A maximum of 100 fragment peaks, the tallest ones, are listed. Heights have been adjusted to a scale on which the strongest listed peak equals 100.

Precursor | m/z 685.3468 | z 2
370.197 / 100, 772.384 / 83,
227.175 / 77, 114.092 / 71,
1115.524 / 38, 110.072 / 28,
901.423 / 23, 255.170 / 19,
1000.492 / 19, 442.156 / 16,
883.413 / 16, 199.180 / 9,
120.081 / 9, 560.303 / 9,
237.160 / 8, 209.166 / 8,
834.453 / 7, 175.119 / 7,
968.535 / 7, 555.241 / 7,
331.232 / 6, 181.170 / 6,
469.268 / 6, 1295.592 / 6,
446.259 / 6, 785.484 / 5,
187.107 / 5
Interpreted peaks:
331.232,y3+
446.259,y4+
560.303,y5+
772.384,y7+
901.423,y8+
1000.492,y9+
1115.524,y10+
255.170,b2+
370.197,b3+
469.268,b4+
883.413,y8-H2O+
237.160,b2-H2O+
114.092,a1+
227.175,a2+
442.156,int. PDND
555.241,int. PDNDL
Assignment: (ac)-VLDVEPDNDLAK
Probability: 0.85
Runners-up: anything else (confidence 0.15)
Mods: acetylation on the N-terminus | Molecular formula: C59H96N14O23 | Theoretical neutral mass: 1368.6773 Da | Mass error: +1.3 ppm | Share of listed intensity explained: 84% | Bonds covered: 7 of 11 | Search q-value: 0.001 | Observed mass: 1368.679 Da

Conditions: The biological material was derived from Homo sapiens. The digestion used trypsin. MS2 spectra: HCD, acquired on Q Exactive HF.